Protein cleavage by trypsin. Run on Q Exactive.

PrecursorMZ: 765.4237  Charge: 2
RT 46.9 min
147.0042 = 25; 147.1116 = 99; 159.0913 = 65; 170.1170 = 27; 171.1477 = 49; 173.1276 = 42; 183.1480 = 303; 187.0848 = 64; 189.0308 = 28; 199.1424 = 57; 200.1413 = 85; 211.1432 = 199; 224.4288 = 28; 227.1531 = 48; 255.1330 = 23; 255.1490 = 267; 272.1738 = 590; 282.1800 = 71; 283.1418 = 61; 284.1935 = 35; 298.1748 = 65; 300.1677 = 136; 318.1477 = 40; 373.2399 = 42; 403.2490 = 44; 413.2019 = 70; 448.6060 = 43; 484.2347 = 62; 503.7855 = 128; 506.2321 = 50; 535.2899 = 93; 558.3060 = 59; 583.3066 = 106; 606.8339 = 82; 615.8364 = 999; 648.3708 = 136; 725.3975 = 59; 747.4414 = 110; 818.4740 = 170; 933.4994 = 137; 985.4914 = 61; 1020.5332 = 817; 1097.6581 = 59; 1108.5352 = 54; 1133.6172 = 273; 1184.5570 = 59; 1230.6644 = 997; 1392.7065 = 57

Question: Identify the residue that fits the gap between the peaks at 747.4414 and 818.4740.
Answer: The gap is 71.0326, which matches alanine (A), residue mass 71.0371.

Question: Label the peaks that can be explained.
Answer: 147.1116 is y_1 | 535.2899 is y_5 | 648.3708 is y_6 | 747.4414 is y_7 | 818.4740 is y_8 | 933.4994 is y_9 | 1020.5332 is y_10 | 1133.6172 is y_11 | 1230.6644 is y_12 | 615.8364 is y_12^2+ | 300.1677 is b_2 | 558.3060 is y_11-H2O^2+ | 606.8339 is y_12-H2O^2+ | 272.1738 is a_2 | 183.1480 is LP-CO internal | 211.1432 is LP internal | 284.1935 is AVL internal | 298.1748 is PLS internal | 413.2019 is PLSD internal | 484.2347 is PLSDA internal | 583.3066 is PLSDAV internal | 159.0913 is Imm-W

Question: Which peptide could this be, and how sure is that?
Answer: WLPLSDAVLSMAVK
Chance of being right: 99%
Other contenders: -

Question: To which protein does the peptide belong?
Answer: Elongation factor-like 1 (At3g22980, A0A654F9U8), residues 332 to 345 (shared; other genes: 4).